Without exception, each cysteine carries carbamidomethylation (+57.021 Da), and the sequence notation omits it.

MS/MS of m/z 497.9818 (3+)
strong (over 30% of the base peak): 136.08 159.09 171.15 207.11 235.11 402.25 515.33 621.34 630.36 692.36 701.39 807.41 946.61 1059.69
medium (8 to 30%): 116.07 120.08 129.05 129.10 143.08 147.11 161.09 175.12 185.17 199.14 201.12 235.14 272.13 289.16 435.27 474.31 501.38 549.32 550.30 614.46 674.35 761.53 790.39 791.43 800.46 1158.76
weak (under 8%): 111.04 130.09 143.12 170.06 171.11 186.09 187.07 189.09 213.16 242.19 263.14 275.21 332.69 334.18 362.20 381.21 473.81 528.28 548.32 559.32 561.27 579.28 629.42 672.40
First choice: AYVVLGQFLLLKK
Reliability: high
Cleavages seen: 9 of 12; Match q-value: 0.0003; Source protein: Barrier-to-autointegration factor-like protein (NEMVEDRAFT_v1g167466, A7S7R7); Location: 43-55; Species: Nematostella vectensis; Precursor neutral mass: 1490.924 Da
Peak annotations: [(120.08, "Imm-F"), (129.10, "y1-H2O"), (130.09, "y1-NH3"), (136.08, "Imm-Y"), (147.11, "y1"), (207.11, "a2"), (235.11, "b2"), (275.21, "y2"), (334.18, "b3"), (473.81, "y8 2+"), (501.38, "y4"), (614.46, "y5"), (629.42, "y11 2+"), (761.53, "y6"), (946.61, "y8"), (1059.69, "y9"), (1158.76, "y10")]

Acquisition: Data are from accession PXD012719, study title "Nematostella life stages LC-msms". In terms of species, the sample is from Nematostella vectensis. Digestion was done with trypsin. Recorded on Q Exactive. Note that fragments of known charge are reported as if singly charged.